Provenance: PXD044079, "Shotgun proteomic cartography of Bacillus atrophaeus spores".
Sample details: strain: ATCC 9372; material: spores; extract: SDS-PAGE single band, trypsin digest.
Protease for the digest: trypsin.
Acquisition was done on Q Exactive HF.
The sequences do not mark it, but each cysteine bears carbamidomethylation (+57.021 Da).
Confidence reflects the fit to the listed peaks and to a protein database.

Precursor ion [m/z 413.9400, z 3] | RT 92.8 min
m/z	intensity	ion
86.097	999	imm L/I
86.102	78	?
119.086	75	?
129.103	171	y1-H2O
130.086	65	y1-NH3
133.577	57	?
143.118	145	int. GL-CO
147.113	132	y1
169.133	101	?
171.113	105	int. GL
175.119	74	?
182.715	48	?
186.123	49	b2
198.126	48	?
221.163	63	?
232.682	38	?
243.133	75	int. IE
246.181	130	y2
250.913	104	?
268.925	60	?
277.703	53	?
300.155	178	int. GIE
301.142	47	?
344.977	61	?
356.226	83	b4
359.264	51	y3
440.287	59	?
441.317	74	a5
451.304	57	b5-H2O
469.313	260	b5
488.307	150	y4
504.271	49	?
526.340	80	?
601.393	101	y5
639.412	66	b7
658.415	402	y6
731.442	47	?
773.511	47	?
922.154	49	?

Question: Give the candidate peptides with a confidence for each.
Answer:
1. GKGLLIGIELVK 0.99

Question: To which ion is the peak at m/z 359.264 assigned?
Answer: The m/z 359.264 peak is y3, meaning the last 3 residues (LVK), charge 1+.